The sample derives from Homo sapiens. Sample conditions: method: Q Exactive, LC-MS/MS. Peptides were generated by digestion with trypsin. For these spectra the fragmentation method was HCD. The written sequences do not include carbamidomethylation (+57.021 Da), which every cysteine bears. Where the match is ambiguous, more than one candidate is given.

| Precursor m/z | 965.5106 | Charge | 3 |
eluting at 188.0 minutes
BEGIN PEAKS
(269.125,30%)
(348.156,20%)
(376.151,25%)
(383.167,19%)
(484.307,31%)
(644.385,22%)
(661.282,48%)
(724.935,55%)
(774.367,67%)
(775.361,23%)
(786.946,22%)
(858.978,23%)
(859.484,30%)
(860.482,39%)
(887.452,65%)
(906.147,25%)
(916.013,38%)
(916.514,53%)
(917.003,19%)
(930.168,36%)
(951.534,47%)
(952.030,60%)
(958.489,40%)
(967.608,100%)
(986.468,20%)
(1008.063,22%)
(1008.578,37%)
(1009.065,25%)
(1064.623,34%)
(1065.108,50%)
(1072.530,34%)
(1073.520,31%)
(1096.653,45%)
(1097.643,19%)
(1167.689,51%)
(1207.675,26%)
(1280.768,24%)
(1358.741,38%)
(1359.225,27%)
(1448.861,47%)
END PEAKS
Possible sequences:
* (ac)-M(ox)EYDGILIAGGPGNPALAEPLIQNVRK (90%)
Modified residues: acetylation on the N-terminus and oxidation on M1
Molecular formula: C128H208N34O40S
Theoretical neutral mass: 2893.5008 Da
Precursor mass error: +3.2 ppm
Share of listed intensity explained: 45%
Backbone bonds with an ion: 10 of 26
Observed mass: 2893.510 Da
Residues whose order the peaks leave open: M1-E2, Y3-I6, G10-N14, P15-A16, P20-I22, Q23-K27
Fragment matches:
BEGIN PEAKS
(269.125,30%) "int PGN"
(348.156,20%) "unknown"
(376.151,25%) "unknown"
(383.167,19%) "unknown"
(484.307,31%) "y(8)^2+"
(644.385,22%) "y(5)"
(661.282,48%) "unknown"
(724.935,55%) "y(13)^2+"
(774.367,67%) "unknown"
(775.361,23%) "unknown"
(786.946,22%) "unknown"
(858.978,23%) "unknown"
(859.484,30%) "y(25)^3+"
(860.482,39%) "unknown"
(887.452,65%) "unknown"
(906.147,25%) "unknown"
(916.013,38%) "y(18)^2+"
(916.514,53%) "y(18)^2+ M+1"
(917.003,19%) "unknown"
(930.168,36%) "unknown"
(951.534,47%) "y(19)^2+"
(952.030,60%) "y(19)^2+ M+1"
(958.489,40%) "unknown"
(967.608,100%) "y(8)"
(986.468,20%) "unknown"
(1008.063,22%) "unknown"
(1008.578,37%) "unknown"
(1009.065,25%) "unknown"
(1064.623,34%) "y(21)^2+"
(1065.108,50%) "unknown"
(1072.530,34%) "unknown"
(1073.520,31%) "unknown"
(1096.653,45%) "y(9)"
(1097.643,19%) "unknown"
(1167.689,51%) "y(10)"
(1207.675,26%) "unknown"
(1280.768,24%) "y(11)"
(1358.741,38%) "unknown"
(1359.225,27%) "unknown"
(1448.861,47%) "y(13)"
END PEAKS